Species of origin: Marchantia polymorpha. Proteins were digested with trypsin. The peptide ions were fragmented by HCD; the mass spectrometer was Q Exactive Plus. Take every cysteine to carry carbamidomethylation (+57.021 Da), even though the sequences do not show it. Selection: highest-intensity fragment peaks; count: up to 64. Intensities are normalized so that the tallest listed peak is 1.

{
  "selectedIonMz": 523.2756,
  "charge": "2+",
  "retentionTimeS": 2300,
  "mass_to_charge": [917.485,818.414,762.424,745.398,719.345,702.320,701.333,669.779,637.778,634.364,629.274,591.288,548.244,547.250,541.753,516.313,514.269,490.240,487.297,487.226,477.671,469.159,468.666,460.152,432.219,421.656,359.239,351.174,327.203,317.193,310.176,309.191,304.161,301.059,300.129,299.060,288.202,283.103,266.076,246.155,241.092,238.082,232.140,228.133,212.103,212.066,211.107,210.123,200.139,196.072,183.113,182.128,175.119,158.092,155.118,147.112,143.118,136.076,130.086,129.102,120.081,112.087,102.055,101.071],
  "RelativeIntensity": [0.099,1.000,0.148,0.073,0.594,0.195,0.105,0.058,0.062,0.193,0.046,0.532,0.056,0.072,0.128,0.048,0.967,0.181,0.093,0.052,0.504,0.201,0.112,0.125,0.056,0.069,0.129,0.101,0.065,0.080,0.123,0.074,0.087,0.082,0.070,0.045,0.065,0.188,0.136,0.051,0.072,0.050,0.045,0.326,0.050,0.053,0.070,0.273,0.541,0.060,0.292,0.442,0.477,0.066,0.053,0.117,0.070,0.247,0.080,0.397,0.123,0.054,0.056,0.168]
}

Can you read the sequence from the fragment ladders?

Precursor neutral mass is 1044.537 Da (m/z 523.2756, charge state 2+).

y series (read from the C-terminus; start 19.018, water plus a proton):
y1 175.119: +156.101 = R
y2 304.161: +129.042 = E
y3 490.240: +186.079 = W
y4 591.288: +101.048 = T
y5 719.345: +128.057 = Q
y6 818.414: +99.069 = V
y7 917.485: +99.071 = V
Subtract the last y ion from the whole peptide (MH+): 128.06 = Q

b ions: N-terminus first, starting mass one proton (1.007):
b2 228.133: +227.126 = a gap consistent with A + R, or L/I + N, or Q + V
b3 327.203: +99.070 = V

The matched sequence, QVVQTWER, has a theoretical mass of 1044.535 Da.

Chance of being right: 99%
Marked peaks: 101.071 a1, 102.055 immonium E, 112.087 immonium R-NH3, 158.092 y1-NH3, 175.119 y1, 200.139 a2, 210.123 b2-H2O, 211.107 b2-NH3, 228.133 b2, 304.161 y2, 309.191 b3-H2O, 310.176 b3-NH3, 327.203 b3, 351.174 y5-H2O^2+, 490.240 y3, 514.269 precursor-H2O^2+, 591.288 y4, 701.333 y5-H2O, 702.320 y5-NH3, 719.345 y5, 818.414 y6, 917.485 y7